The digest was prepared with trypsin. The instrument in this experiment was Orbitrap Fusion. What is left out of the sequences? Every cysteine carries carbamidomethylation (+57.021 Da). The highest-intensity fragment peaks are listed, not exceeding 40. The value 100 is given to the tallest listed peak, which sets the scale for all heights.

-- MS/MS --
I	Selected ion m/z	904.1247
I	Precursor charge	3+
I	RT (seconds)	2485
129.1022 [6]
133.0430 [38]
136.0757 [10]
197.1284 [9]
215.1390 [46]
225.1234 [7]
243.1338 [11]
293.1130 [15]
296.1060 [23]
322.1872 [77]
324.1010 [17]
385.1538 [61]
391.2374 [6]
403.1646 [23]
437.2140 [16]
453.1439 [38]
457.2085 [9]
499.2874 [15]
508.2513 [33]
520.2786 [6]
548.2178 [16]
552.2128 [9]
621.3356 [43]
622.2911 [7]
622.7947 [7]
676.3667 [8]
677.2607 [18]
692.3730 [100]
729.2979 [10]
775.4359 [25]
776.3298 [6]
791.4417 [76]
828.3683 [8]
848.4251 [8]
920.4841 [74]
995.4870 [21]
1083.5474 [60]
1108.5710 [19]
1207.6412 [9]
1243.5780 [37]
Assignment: LYKGDVVPTCGGGAQVIFNDVEMLK
Reliability: 90%
Elemental formula: C120H192N30O37S2 | Calculated mass: 2709.3506 Da | Intensity explained: 15% | Bond coverage: 8 of 24 | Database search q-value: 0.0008 | Observed mass: 2709.352 Da
Fragment assignments: y3 at 391.2374 | y4 at 520.2786 | y7 at 848.4251 | y8 at 995.4870 | y9 at 1108.5710 | y10 at 1207.6412 | b6 at 676.3667 | b7 at 775.4359 | y1-H2O at 129.1022 | C(cam) immonium at 133.0430 | Y immonium at 136.0757